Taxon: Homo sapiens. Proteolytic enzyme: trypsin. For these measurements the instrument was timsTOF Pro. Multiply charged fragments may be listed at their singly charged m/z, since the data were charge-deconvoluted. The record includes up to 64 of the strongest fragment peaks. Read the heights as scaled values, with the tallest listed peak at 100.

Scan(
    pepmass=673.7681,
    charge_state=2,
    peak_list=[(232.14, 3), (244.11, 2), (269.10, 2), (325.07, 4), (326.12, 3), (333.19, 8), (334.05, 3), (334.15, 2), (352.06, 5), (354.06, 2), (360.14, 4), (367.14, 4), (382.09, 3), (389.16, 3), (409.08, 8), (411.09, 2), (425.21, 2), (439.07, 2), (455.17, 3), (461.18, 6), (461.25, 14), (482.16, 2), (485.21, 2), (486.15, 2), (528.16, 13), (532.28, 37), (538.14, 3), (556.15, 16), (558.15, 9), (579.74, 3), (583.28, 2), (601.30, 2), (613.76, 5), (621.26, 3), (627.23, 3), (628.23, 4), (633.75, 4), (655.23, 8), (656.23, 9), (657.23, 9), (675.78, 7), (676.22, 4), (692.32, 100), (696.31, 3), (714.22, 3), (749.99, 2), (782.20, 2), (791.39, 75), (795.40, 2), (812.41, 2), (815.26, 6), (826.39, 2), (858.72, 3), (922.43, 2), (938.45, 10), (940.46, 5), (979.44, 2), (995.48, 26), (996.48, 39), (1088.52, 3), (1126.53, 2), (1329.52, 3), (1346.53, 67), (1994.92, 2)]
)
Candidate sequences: {"C[Cysteinyl]EGFVC[Carbamidomethyl]AQTGR": "85%", "something unlisted": "15%"}
Modified residues: cysteinylation on C1 and carbamidomethylation on C6; Molecular formula: C52H83N17O19S3; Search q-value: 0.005; From protein: Complement component C8 beta chain (C8B, P07358); Location: 122-132
Fragment matches: 692.32: y6 | 791.39: y7 | 1346.53: parent | 532.28: y5 | 995.48: y9 | 556.15: b4 | 461.25: y4 | 528.16: a4 | 938.45: y8 | 655.23: b5 | 409.08: b3 | 333.19: y3 | 461.18: internal C[Carbamidomethyl]AQT | 815.26: b6 | 352.06: b2 | 232.14: y2 | 538.14: b4-H2O | 627.23: a5 | 334.05: b2-H2O